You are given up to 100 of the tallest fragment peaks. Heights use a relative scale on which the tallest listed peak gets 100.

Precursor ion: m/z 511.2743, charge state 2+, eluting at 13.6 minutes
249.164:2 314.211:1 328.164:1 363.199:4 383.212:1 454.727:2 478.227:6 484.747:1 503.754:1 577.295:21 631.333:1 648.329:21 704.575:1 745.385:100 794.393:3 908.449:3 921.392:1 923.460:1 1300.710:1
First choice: IYPAVDTSR (0.99)
Elemental formula: C45H72N12O15 | Monoisotopic mass: 1020.5240 Da | Precursor error: +9.8 ppm | Bonds covered: 6 of 8 | Precursor neutral mass: 1020.534 Da | Residues the ladder does not order: T7-R9
Fragment assignments: {"363.199": "y3", "478.227": "y4", "577.295": "y5", "648.329": "y6", "745.385": "y7", "908.449": "y8", "454.727": "y8 2+"}

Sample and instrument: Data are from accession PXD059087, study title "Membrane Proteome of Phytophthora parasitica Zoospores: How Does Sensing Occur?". The sample material stems from Phytophthora nicotianae. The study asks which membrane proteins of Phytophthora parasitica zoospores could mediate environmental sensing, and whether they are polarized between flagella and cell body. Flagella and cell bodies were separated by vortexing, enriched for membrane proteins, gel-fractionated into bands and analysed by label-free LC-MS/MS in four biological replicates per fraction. The sample: material: zoospore cell body membrane fraction; time: zoospore stage; medium: V8 liquid medium, then 2% water agar for 7 days, zoospores released in water; extract: membrane-enriched (Mem-PER), SDS-PAGE gel band in-gel tryptic digest. The protein sample was treated with trypsin for digestion. The instrument in this experiment was timsTOF Pro.